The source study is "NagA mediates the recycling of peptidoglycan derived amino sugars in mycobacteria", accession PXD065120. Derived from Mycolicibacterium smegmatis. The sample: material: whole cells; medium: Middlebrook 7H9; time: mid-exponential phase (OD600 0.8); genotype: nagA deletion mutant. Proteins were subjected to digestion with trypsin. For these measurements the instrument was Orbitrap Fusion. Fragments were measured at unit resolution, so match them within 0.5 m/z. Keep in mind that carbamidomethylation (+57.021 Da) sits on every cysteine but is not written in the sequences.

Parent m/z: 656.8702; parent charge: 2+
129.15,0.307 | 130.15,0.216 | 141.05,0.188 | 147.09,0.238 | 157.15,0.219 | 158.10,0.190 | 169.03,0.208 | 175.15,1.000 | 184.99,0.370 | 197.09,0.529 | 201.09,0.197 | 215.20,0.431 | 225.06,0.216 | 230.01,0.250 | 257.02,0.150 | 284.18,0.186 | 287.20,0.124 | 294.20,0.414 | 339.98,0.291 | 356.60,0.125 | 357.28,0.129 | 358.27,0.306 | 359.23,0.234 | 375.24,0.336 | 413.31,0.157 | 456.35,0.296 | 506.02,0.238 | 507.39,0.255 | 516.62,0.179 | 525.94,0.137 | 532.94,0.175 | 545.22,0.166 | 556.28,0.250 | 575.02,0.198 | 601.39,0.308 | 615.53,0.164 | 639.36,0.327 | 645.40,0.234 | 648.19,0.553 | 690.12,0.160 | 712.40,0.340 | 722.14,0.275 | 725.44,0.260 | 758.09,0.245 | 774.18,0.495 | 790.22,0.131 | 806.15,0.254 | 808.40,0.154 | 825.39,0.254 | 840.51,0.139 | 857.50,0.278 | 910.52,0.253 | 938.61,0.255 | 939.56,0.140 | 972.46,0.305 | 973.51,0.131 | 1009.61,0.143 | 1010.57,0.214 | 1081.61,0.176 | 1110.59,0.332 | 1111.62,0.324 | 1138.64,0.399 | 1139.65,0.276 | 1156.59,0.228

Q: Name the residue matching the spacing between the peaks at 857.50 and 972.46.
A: Spacing 114.96 -> aspartate (D), residue mass 115.03.

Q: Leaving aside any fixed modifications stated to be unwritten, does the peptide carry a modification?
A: The answer is no.

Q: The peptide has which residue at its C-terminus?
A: Residue: arginine (R).

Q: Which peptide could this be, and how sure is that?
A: {"ALRDQQLIAER": 0.99}

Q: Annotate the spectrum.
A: a2 or y1-H2O 157.15, y1 175.15, y2-NH3 287.20, y3 375.24, b4 456.35, y5 601.39, precursor-H2O^2 648.19, b6 712.40, b7-NH3 808.40, b7 825.39, y7-NH3 840.51, y7 857.50, a8 910.52, b8 938.61, b8+i 939.56, y8 972.46, y8+i 973.51, b9 1009.61, b10 1138.64, b10+i 1139.65